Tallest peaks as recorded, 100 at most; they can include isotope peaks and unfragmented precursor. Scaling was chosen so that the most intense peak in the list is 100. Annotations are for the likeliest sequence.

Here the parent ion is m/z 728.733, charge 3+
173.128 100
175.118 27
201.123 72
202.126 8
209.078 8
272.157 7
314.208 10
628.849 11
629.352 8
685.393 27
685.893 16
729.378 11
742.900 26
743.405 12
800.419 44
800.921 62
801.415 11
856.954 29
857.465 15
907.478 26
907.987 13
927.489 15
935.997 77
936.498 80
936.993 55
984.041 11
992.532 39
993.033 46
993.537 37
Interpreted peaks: 173.13 is a2; 175.12 is y1; 201.12 is b2; 202.13 is b2 isotope; 272.16 is int(LGT); 314.21 is b3; 628.85 is y11++; 629.35 is y11++ isotope; 685.39 is y12++; 685.89 is y12++ isotope; 742.90 is y13++; 743.41 is y13++ isotope; 800.42 is y14++; 800.92 is y14++ isotope; 856.95 is y15++; 907.48 is y16++; 907.99 is y16++ isotope; 927.49 is y17-NH3++; 936.00 is y17++; 936.50 is y17++ isotope; 936.99 is y17++ 2nd isotope; 984.04 is y18-NH3++; 992.53 is y18++; 993.03 is y18++ isotope; 993.54 is y18++ 2nd isotope
Best match: SLLGTIDDILARPETTIAER
Confidence: highly likely, 90%
Modified residues: none
Formula: C94H162N26O33
Protein's organism: Chlamydomonas reinhardtii

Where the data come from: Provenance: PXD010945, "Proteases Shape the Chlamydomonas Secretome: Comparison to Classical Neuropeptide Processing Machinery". Species: Chlamydomonas reinhardtii. Sample details: material: soluble secretome of mating gametes; extract: SDS-PAGE gel slice, tryptic digest. Digestion: trypsin. Acquisition was done on Orbitrap Fusion.